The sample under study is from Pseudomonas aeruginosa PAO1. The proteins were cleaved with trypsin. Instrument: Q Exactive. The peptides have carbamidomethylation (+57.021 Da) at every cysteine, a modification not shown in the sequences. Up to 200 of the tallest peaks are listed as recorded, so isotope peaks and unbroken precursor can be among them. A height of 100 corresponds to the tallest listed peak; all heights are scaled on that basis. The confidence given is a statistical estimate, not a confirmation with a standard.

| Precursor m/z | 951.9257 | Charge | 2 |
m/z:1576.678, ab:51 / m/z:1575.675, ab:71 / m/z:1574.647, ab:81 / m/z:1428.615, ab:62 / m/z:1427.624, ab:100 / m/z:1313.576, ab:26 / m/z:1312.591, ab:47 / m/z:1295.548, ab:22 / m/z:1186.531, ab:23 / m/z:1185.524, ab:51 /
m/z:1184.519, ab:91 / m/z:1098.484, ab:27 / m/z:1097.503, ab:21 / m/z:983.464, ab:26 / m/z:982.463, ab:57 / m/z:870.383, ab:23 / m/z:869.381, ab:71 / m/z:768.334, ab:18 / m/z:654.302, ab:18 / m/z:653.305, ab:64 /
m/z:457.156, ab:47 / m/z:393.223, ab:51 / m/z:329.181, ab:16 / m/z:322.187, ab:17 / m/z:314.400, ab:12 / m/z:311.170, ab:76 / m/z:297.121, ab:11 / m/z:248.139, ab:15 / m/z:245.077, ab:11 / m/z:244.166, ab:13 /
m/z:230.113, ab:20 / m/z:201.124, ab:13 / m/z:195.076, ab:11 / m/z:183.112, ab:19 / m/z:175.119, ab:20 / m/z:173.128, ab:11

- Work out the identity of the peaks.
  175.119 (y1), 322.187 (y2), 393.223 (y3), 653.305 (y5), 768.334 (y6), 869.381 (y7), 982.463 (y8), 1097.503 (y9), 1184.519 (y10), 1312.591 (y11), 1427.624 (y12), 201.124 (b2), 329.181 (b3), 1295.548 (y11-17), 183.112 (b2-18), 311.170 (b3-18), 173.128 (a2), 230.113 (int TQ), 654.302 (y5 13C), 870.383 (y7 13C), 983.464 (y8 13C), 1185.524 (y10 13C), 1186.531 (y10 13C2), 1428.615 (y12 13C)

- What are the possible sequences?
  VTQFDQSDITDMEAFR
Posterior probability: 99%

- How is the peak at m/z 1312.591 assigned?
  m/z 1312.591 is identified as y11, representing the last 11 residues (QSDITDMEAFR), charge 1+.